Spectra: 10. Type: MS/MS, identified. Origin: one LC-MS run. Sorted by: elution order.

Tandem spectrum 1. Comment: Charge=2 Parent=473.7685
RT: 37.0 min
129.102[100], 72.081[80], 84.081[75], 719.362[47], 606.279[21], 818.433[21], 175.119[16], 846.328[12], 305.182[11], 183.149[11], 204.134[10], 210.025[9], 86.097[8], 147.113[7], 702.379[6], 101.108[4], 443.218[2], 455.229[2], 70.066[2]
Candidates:
#1 KVIYHMR	near certain, 99%
Cleavages seen: 5 of 6; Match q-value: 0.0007
Peak identities: 72.081 is imm. V, 84.081 is imm. K-NH3, 86.097 is imm. L/I, 101.108 is a1, 175.119 is y1, 443.218 is y3, 606.279 is y4, 719.362 is y5, 818.433 is y6

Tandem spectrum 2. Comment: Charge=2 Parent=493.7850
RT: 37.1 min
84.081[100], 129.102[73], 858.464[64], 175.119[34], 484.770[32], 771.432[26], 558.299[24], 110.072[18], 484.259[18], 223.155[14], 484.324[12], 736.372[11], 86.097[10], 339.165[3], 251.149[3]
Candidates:
#1 KSGTEPLVR	near certain, 99%
Cleavages seen: 4 of 8; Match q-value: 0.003
Peak identities: 84.081 is imm. K-NH3, 86.097 is imm. L/I, 175.119 is y1, 484.324 is y4, 771.432 is y7, 858.464 is y8

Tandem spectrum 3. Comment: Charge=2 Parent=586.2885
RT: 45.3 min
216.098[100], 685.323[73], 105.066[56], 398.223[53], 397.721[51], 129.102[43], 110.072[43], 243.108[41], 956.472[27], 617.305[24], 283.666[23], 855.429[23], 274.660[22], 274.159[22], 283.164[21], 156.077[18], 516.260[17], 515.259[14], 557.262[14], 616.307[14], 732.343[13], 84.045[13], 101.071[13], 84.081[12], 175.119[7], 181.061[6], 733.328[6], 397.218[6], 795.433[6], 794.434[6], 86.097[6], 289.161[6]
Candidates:
#1 SQTGLGASGAVSH	near certain, 99%
Cleavages seen: 6 of 12; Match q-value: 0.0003
Peak identities: 84.045 is imm. Q-NH3, 86.097 is imm. L/I, 101.071 is imm. Q, 110.072 is imm. H, 156.077 is y1, 216.098 is b2, 243.108 is y2, 557.262 is y6, 685.323 is y8, 855.429 is y10, 956.472 is y11

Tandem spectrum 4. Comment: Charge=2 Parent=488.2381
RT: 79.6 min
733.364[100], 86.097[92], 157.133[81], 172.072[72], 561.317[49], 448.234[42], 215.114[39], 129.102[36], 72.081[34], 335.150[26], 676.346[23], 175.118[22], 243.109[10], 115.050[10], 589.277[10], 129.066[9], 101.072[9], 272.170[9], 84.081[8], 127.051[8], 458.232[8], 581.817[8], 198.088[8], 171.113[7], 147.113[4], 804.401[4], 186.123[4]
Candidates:
#1 GGGAGDLLC[Carbamidomethyl]R	near certain, 99%
Cleavages seen: 8 of 9; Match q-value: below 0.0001
Peak identities: 86.097 is imm. L/I, 101.072 is GA-CO internal, 115.050 is b2, 129.066 is GA internal, 172.072 is b3, 175.118 is y1, 215.114 is a4, 243.109 is b4, 335.150 is y2, 448.234 is y3, 561.317 is y4, 676.346 is y5, 733.364 is y6, 804.401 is y7

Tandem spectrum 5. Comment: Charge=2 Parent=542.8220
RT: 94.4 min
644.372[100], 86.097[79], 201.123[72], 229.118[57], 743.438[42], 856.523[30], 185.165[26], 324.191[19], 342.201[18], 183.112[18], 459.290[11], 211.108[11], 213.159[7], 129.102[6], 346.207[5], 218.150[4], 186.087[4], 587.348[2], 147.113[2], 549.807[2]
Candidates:
#1 EVLVGQLQAK	near certain, 99%
Cleavages seen: 8 of 9; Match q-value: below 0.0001
Peak identities: 86.097 is imm. L/I, 129.102 is y1-H2O, 147.113 is y1, 185.165 is VL-CO internal, 186.087 is GQ internal, 201.123 is a2, 211.108 is b2-H2O, 213.159 is VL internal, 218.150 is y2, 229.118 is b2, 324.191 is b3-H2O, 342.201 is b3, 346.207 is y3, 459.290 is y4, 587.348 is y5, 644.372 is y6, 743.438 is y7, 856.523 is y8

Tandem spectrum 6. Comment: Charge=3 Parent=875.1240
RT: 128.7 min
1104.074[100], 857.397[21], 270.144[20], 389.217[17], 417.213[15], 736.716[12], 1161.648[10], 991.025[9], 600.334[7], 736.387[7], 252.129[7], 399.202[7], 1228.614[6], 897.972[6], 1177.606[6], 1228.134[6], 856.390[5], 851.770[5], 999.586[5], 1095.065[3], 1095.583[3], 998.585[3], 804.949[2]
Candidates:
#1 APTFPESVADGTVATWHKKPGEAVK	very likely, 90%
Cleavages seen: 7 of 24; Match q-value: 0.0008
Peak identities: 270.144 is b3, 389.217 is a4, 399.202 is b4-H2O, 417.213 is b4, 600.334 is y6, 804.949 is y15^2+, 897.972 is y17^2+, 991.025 is y19^2+, 1095.065 is y21-H2O^2+, 1104.074 is y21^2+, 1161.648 is y10-H2O, 1177.606 is y22^2+, 1228.134 is y23^2+

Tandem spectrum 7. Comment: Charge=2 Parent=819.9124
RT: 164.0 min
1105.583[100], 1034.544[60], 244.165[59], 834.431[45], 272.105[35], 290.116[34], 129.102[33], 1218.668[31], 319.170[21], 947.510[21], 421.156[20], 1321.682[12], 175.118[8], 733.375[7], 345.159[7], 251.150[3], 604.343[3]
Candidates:
#1 ASMMIASLTEQSTLR	near certain, 99%
Cleavages seen: 9 of 14; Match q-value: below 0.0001
Peak identities: 175.118 is y1, 272.105 is b3-H2O, 290.116 is b3, 421.156 is b4, 604.343 is y5, 733.375 is y6, 834.431 is y7, 947.510 is y8, 1034.544 is y9, 1105.583 is y10, 1218.668 is y11

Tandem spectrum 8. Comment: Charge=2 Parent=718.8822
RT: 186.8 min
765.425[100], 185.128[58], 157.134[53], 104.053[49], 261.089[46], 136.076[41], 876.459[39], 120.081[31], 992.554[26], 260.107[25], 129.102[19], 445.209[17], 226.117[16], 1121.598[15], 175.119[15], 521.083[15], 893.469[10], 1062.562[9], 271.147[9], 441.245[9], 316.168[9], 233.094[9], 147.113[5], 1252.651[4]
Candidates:
#1 ALMEVQPQVFFK	near certain, 99%
Cleavages seen: 6 of 11; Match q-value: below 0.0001
Peak identities: 104.053 is imm. M, 120.081 is imm. F, 129.102 is y1-H2O, 147.113 is y1, 157.134 is a2, 185.128 is b2, 226.117 is QP internal, 233.094 is ME-CO internal, 261.089 is ME internal, 316.168 is b3, 441.245 is y3, 445.209 is b4, 765.425 is y6, 876.459 is y7-NH3, 992.554 is y8, 1121.598 is y9, 1252.651 is y10

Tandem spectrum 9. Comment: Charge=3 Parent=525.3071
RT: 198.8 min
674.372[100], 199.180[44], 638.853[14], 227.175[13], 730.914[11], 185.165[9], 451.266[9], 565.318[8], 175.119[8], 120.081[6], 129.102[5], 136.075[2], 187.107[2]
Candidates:
#1 LIAFLDRAESVLAR	very likely, 95%
Cleavages seen: 6 of 13; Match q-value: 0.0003
Peak identities: 120.081 is imm. F, 175.119 is y1, 187.107 is SV internal, 199.180 is a2, 227.175 is b2, 451.266 is y8^2+, 565.318 is y10^2+, 638.853 is y11^2+, 730.914 is y13^2+

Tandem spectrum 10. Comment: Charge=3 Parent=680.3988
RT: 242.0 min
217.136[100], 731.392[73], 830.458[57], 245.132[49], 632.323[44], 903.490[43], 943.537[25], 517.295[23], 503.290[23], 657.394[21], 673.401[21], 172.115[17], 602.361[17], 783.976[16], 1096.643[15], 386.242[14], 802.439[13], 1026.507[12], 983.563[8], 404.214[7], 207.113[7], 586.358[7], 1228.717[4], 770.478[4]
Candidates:
#1 MLIDPLKATLLVVDIQEK	near certain, 99%
Cleavages seen: 10 of 17; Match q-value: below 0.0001
Peak identities: 217.136 is a2, 245.132 is b2, 404.214 is y3, 517.295 is y4, 632.323 is y5, 731.392 is y6, 783.976 is y14^2+, 830.458 is y7, 943.537 is y8, 983.563 is b9, 1096.643 is b10, 1228.717 is y11

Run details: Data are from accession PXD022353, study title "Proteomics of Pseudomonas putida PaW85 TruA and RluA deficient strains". The sample comes from Pseudomonas putida KT2440. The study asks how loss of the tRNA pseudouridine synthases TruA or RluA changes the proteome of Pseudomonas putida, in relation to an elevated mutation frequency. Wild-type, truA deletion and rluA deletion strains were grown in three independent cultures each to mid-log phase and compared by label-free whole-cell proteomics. Cells grown in M9 glucose + casamino acids to mid-log (OD580 ~1.0); whole-cell proteome trypsin digested; label-free LC-MS/MS on Agilent 1200 nanoLC with LTQ Orbitrap XL; MaxQuant/Perseus quantification. Conditions of this sample: strain: PaW85 (KT2440 isogenic); material: whole cells; genotype: rluA deletion; medium: M9 glucose + casamino acids; time: mid-log phase. Digestion was done with trypsin. For these measurements the instrument was LTQ Orbitrap XL.